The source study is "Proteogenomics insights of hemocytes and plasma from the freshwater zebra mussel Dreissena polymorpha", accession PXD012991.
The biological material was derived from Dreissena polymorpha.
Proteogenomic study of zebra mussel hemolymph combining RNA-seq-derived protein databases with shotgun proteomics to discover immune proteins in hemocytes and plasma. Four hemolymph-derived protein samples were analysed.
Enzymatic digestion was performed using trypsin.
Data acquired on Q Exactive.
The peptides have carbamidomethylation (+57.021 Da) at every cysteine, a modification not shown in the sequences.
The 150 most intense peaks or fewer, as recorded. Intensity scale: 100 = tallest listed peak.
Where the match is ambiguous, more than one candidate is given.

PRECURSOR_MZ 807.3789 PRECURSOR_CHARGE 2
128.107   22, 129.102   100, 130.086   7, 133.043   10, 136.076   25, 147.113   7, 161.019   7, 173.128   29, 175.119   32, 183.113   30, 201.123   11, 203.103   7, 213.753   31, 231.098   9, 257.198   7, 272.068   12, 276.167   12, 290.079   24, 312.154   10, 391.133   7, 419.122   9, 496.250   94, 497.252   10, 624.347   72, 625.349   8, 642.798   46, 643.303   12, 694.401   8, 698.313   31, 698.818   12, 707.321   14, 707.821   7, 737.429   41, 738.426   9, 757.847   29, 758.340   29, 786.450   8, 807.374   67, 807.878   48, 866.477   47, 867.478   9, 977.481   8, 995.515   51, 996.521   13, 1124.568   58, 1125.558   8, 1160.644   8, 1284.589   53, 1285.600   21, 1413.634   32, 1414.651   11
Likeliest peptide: VTECEEEIKGYTR
How sure: confident, 99%
Chemical formula: C67H108N18O26S
Monoisotopic mass: 1612.7403 Da
Matched intensity: 79%
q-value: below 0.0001
Observed mass: 1612.743 Da
Order not fixed by the main ion series: G10-Y11
Ions assigned:
133.043  C(cam) immonium
136.076  Y immonium
173.128  a2
175.119  y1
183.113  b2-H2O
201.123  b2
203.103  internal-TE-CO
231.098  internal-TE
272.068  internal-EC-H2O
276.167  y2
290.079  internal-EC
312.154  b3-H2O
419.122  internal-ECE
496.250  y4
497.252  y4 isotope
624.347  y5
625.349  y5 isotope
642.798  y10 2+
643.303  y10 2+ isotope
698.313  y11-H2O 2+
698.818  y11-H2O 2+ isotope
707.321  y11 2+
707.821  y11 2+ isotope
737.429  y6
738.426  y6 isotope
757.847  y12 2+
807.374  p 2+
807.878  p 2+ isotope
866.477  y7
867.478  y7 isotope
995.515  y8
996.521  y8 isotope
1124.568  y9
1284.589  y10
1285.600  y10 isotope
1413.634  y11